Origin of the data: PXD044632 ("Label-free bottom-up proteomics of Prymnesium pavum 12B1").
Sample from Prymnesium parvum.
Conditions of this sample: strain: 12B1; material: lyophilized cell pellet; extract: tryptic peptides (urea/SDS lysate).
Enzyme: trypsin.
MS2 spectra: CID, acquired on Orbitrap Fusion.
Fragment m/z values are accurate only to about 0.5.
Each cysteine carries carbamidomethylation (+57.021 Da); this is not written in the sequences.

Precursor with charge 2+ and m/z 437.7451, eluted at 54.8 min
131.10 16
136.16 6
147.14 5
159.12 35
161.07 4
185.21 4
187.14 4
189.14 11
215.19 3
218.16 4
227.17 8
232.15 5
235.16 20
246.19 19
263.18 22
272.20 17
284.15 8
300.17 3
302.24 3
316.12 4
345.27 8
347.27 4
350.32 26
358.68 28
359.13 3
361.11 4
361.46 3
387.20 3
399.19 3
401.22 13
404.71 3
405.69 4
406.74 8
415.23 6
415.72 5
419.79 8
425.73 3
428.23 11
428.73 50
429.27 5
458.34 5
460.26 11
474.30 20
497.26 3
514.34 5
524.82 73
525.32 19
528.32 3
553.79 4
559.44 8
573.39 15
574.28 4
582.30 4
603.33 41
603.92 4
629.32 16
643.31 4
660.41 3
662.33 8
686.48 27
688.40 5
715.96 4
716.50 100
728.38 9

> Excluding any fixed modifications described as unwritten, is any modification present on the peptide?
Negative.

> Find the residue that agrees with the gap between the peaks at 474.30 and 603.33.
They sit 129.03 apart, and that matches glutamate (E) (residue mass 129.04).

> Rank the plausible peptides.
SALELDVK (confidence 0.99)

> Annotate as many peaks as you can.
716.50 → y6
428.73 → precursor-H2O++
603.33 → y5
159.12 → b2
358.68 → y6++
474.30 → y4
246.19 → y2
272.20 → b3
629.32 → b6
131.10 → a2
401.22 → b4
728.38 → b7
514.34 → b5
147.14 → y1

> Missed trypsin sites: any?
None present.

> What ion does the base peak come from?
m/z 716.50: y6, the last 6 residues (LELDVK), charge 1+.